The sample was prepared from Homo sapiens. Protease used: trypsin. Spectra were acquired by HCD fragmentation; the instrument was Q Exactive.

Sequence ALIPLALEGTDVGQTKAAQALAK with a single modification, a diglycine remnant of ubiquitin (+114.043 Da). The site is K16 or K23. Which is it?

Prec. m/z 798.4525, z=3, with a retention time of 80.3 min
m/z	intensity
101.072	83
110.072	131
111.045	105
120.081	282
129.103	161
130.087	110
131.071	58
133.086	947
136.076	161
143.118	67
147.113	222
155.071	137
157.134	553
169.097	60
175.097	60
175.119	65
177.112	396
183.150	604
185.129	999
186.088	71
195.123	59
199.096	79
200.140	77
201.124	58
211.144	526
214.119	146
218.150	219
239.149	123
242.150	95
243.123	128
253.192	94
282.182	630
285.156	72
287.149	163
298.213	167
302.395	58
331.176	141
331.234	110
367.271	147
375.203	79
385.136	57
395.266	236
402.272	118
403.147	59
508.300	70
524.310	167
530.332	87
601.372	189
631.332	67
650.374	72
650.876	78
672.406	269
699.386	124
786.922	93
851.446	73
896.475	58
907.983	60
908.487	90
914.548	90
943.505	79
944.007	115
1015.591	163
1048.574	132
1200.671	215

Evidence: y1 at 147.113, y2 at 218.150 and y7 at 672.406. Fits K16. Does not fit K23. The modification is placed on K16, which gives ALIPLALEGTDVGQTK(gg)AAQALAK.

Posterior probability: 99%
Peak assignments: 101.072 [Q immonium], 129.103 [y1-H2O], 130.087 [y1-NH3], 147.113 [y1], 157.134 [a2], 183.150 [int IP-CO], 185.129 [b2], 186.088 [int GQ], 200.140 [y2-H2O], 201.124 [y2-NH3], 211.144 [int IP], 218.150 [y2], 282.182 [int PLA], 285.156 [int VGQ], 298.213 [b3], 331.234 [y3], 367.271 [a4], 395.266 [b4], 402.272 [y4], 403.147 [int EGTD], 508.300 [y9++], 524.310 [int PLALE], 530.332 [y5], 601.372 [y6], 650.374 [y12++], 650.876 [y12++ 13C], 672.406 [y7], 699.386 [y20+++], 786.922 [y15++], 851.446 [y16++], 907.983 [y17++], 908.487 [y17++ 13C], 914.548 [y8], 943.505 [y18++], 944.007 [y18++ 13C], 1015.591 [y9], 1048.574 [y20++], 1200.671 [y11]